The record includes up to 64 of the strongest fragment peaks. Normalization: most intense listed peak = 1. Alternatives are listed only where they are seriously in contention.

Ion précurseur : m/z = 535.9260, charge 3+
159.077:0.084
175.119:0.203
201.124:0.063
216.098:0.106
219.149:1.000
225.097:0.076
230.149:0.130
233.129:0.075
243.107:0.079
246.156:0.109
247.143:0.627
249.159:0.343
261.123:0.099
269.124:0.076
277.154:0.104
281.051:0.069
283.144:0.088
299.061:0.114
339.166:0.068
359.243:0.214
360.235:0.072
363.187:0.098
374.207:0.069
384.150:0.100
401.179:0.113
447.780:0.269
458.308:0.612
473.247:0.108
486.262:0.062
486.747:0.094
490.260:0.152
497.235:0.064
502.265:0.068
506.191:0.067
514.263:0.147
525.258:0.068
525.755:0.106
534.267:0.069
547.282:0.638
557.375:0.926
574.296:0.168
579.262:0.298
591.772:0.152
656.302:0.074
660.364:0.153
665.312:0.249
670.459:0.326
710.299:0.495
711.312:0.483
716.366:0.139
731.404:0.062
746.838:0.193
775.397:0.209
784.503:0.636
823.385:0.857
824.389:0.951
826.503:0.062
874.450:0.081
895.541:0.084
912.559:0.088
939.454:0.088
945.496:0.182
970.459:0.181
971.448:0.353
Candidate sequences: {"IYFDQDLHTNSPR": "fairly confident, 90%"}
Modifications: none; Chemical formula: C71H104N20O23; Calculated mass: 1604.7583 Da; Mass error: -1.3 ppm; Matched intensity: 14%; Bond coverage: 8 of 12; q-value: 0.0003; Observed mass: 1604.756 Da; Residues whose order the peaks leave open: D6-H8, N10-P12
Fragment matches:
159.077:0.084 "?"
175.119:0.203 "y1"
201.124:0.063 "?"
216.098:0.106 "?"
219.149:1.000 "?"
225.097:0.076 "?"
230.149:0.130 "?"
233.129:0.075 "?"
243.107:0.079 "?"
246.156:0.109 "?"
247.143:0.627 "?"
249.159:0.343 "a2"
261.123:0.099 "?"
269.124:0.076 "?"
277.154:0.104 "b2"
281.051:0.069 "?"
283.144:0.088 "?"
299.061:0.114 "?"
339.166:0.068 "?"
359.243:0.214 "?"
360.235:0.072 "?"
363.187:0.098 "?"
374.207:0.069 "?"
384.150:0.100 "?"
401.179:0.113 "?"
447.780:0.269 "?"
458.308:0.612 "?"
473.247:0.108 "y4"
486.262:0.062 "?"
486.747:0.094 "?"
490.260:0.152 "?"
497.235:0.064 "?"
502.265:0.068 "?"
506.191:0.067 "?"
514.263:0.147 "?"
525.258:0.068 "y9-18(2+)"
525.755:0.106 "y9-17(2+)"
534.267:0.069 "y9(2+)"
547.282:0.638 "?"
557.375:0.926 "?"
574.296:0.168 "y5"
579.262:0.298 "?"
591.772:0.152 "y10(2+)"
656.302:0.074 "y11-18(2+)"
660.364:0.153 "?"
665.312:0.249 "y11(2+)"
670.459:0.326 "?"
710.299:0.495 "?"
711.312:0.483 "?"
716.366:0.139 "?"
731.404:0.062 "?"
746.838:0.193 "y12(2+)"
775.397:0.209 "?"
784.503:0.636 "?"
823.385:0.857 "?"
824.389:0.951 "?"
826.503:0.062 "?"
874.450:0.081 "?"
895.541:0.084 "?"
912.559:0.088 "?"
939.454:0.088 "y8"
945.496:0.182 "?"
970.459:0.181 "?"
971.448:0.353 "?"
Apparently also in the isolation window: ASQNLVVLAR (2+, m/z 535.82): 159.077 is b2, 246.156 is y2, 359.243 is y3, 401.179 is b4, 458.308 is y4, 514.263 is b5, 557.375 is y5, 670.459 is y6, 784.503 is y7, 912.559 is y8

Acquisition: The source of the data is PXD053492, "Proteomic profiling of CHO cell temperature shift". organism=Cricetulus griseus. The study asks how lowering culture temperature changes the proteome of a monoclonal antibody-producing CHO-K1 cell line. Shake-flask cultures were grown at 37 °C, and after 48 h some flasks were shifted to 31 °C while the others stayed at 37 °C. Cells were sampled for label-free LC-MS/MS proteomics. The sample: strain: CHO-K1 (monoclonal antibody producing); material: cells; medium: SFM-II; treatment: 37 °C (no shift). Proteolysis was carried out with trypsin. Spectra were recorded on Orbitrap Eclipse using HCD fragmentation.